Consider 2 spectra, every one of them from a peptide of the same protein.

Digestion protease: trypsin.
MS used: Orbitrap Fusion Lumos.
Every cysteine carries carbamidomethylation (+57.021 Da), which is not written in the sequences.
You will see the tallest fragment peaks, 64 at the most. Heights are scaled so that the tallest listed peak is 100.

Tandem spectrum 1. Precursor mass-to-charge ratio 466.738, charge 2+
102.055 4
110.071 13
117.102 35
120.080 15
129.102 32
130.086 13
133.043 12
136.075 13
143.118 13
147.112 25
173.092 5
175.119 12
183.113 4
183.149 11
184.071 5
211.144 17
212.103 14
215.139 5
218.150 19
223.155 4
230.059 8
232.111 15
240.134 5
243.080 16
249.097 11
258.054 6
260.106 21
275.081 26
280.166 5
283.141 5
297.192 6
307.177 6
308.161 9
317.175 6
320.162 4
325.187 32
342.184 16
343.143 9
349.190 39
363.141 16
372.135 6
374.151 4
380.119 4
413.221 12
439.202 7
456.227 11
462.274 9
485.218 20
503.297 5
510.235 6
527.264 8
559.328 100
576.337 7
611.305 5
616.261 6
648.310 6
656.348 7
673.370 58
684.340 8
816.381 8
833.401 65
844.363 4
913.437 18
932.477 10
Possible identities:
1) VCNPLMAK (99%)
Ion assignments:
129.10	y1-H2O
130.09	y1-NH3
133.04	imm(C(cam))
147.11	y1
183.15	internal PL-CO
211.14	internal PL
212.10	internal NP
218.15	y2
232.11	a2
260.11	b2
275.08	internal CN
280.17	y5++
325.19	internal NPL
342.18	internal PLM
349.19	y3
372.14	internal CNP
374.15	b3
413.22	internal PLMA
456.23	internal NPLM
462.27	y4
485.22	internal CNPL
559.33	y5
656.35	y6-NH3
673.37	y6
816.38	y7-NH3
833.40	y7

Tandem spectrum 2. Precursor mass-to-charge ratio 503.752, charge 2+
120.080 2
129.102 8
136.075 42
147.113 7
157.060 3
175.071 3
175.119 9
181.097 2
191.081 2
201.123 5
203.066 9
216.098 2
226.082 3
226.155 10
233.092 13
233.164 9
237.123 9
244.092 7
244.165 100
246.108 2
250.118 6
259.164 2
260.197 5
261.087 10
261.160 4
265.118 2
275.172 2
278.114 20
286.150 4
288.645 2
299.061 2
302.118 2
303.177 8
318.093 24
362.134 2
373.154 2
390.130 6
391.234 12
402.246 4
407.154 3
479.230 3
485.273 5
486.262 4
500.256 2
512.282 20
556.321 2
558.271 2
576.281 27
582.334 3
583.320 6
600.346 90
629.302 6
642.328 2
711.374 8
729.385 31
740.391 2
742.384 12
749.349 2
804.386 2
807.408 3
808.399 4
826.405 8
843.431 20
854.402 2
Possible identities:
1) YNEPTVQR (99%)
Ion assignments:
136.08	imm(Y)
175.12	y1
201.12	internal TV
216.10	internal NE-CO
226.08	internal NE-H2O
244.09	internal NE
250.12	a2
261.09	b2-NH3
278.11	b2
286.15	y2-NH3
303.18	y2
390.13	b3-NH3
402.25	y3
407.15	b3
486.26	y4-NH3
582.33	y5-H2O
583.32	y5-NH3
600.35	y5
711.37	y6-H2O
729.39	y6
826.41	y7-NH3
843.43	y7
Likely interfering peptide: SDDLPGM[Oxidation]AGK/2 at m/z 503.73, with y1 147.11, b2 203.07, y3 275.17, b3 318.09, y5 479.23, y6 576.28, y8 804.39

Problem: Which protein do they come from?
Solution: Uncharacterized protein (g.27094, A0A1B6F5Q6, Cuerna arida).

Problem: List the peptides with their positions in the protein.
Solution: YNEPTVQR (77-84), VCNPLMAK (601-608).

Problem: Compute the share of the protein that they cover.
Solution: Coverage = 16/634 residues = 3%.